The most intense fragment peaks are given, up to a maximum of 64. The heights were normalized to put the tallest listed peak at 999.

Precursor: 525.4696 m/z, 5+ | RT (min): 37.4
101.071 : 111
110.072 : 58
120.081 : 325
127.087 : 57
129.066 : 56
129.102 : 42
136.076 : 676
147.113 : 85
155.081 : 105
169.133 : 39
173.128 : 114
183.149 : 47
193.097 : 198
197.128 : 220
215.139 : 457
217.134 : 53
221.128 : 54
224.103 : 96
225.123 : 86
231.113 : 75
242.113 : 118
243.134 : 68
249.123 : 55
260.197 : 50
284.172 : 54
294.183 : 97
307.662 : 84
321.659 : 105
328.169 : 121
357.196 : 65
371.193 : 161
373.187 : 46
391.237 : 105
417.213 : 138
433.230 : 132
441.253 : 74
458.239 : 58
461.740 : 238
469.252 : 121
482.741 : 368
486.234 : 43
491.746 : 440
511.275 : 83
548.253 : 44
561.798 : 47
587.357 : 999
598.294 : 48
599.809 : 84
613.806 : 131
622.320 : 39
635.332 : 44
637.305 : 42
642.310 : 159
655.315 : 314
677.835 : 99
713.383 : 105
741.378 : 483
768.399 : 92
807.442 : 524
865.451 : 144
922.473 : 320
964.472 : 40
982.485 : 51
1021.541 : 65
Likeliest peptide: YRGQHVPGSPFQFTVGPLGEGGAHK - high
PTMs: none; Molecular formula: C119H175N35O33; Calculated mass: 2622.3092 Da; Mass error: +0.9 ppm; Share of listed intensity explained: 65%; Organism: Homo sapiens
Annotation:
| m/z | ion |
|---|---|
| 136.076 | imm Y |
| 741.378 | b6+ |
| 491.746 | b9++ |
| 482.741 | b9-H2O++ |
| 120.081 | imm F |
| 922.473 | y10+ |
| 655.315 | y7+ |
| 461.740 | y10++ |
| 197.128 | int. VP |
| 371.193 | b6++ |
| 642.310 | b5+ |
| 865.451 | y9+ |
| 433.230 | y9++ |
| 613.806 | b11++ |
| 469.252 | y5+ |
| 328.169 | b9+++ |
| 242.113 | int. PGS |
| 101.071 | imm Q |
| 713.383 | a6+ |
| 321.659 | b5++ |
| 155.081 | int. PG |
| 677.835 | b12++ |
| 224.103 | int. PGS-H2O |
| 768.399 | y8+ |
| 147.113 | y1+ |
| 511.275 | y11++ |
| 231.113 | int. FT-H2O |
| 1021.541 | y11+ |
| 110.072 | imm H |
| 127.087 | int. PG-CO |
| 129.066 | int. GA |
| 249.123 | int. FT |
| 284.172 | y2+ |
| 221.128 | int. FT-CO |
| 982.485 | b9+ |
| 598.294 | y6+ |
| 561.798 | y12++ |
| 373.187 | int. PFQ |
| 635.332 | y13++ |
| 486.234 | int. PGSPF |
| 637.305 | y7-H2O+ |
| 129.102 | y1-H2O+ |
| 964.472 | b9-H2O+ |
| 169.133 | int. VP-CO |

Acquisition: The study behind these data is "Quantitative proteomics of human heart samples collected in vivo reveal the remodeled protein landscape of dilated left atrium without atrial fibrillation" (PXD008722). The biological material was derived from Homo sapiens. Tissue homogenized, TCA precipitated, reduced/alkylated, Lys-C/trypsin in-solution digest, C18 SepPak desalting, high-pH reversed-phase prefractionation into 12 fractions; nano-LC C18 1 h gradient, Q Exactive HF, positive ESI, data-dependent Top12 HCD. Conditions of this sample: material: right atrium biopsy; clinical group: mitral valve regurgitation; fraction: 5. Digested with trypsin. Precursors were fragmented using HCD.